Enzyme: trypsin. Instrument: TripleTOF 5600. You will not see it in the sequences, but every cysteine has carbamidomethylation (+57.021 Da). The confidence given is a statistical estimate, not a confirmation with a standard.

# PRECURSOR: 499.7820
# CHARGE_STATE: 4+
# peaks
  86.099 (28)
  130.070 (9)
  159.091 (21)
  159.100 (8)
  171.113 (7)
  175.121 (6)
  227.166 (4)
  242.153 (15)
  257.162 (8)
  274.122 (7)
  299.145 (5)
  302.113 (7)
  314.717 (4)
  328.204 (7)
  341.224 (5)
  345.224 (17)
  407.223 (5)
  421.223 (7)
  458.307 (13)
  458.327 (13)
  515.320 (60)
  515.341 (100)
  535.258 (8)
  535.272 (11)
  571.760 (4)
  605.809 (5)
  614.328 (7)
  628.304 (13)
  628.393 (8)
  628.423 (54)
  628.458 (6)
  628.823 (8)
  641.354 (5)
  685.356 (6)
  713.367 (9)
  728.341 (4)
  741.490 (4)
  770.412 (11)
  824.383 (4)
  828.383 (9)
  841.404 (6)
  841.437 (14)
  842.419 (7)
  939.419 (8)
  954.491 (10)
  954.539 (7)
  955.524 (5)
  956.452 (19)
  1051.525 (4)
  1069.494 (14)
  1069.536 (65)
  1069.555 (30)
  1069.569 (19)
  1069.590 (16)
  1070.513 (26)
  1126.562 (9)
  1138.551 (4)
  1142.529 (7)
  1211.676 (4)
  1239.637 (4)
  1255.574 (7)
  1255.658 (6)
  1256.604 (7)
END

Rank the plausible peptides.
IQDRQEAIDWLLGLAVR
Est. probability: 99%

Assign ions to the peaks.
  86.099 Imm-L/I
  159.091 Imm-W
  171.113 int(LG)
  175.121 y1
  242.153 b2
  257.162 y2-NH3
  302.113 int(DW)
  328.204 y3-NH3
  345.224 y3
  458.307 y4
  515.320 y5
  535.272 b9²⁺
  628.304 b10²⁺
  628.423 y6
  741.490 y7
  824.383 b7-NH3
  841.404 b7
  954.491 b8
  1051.525 b9-H2O
  1069.536 b9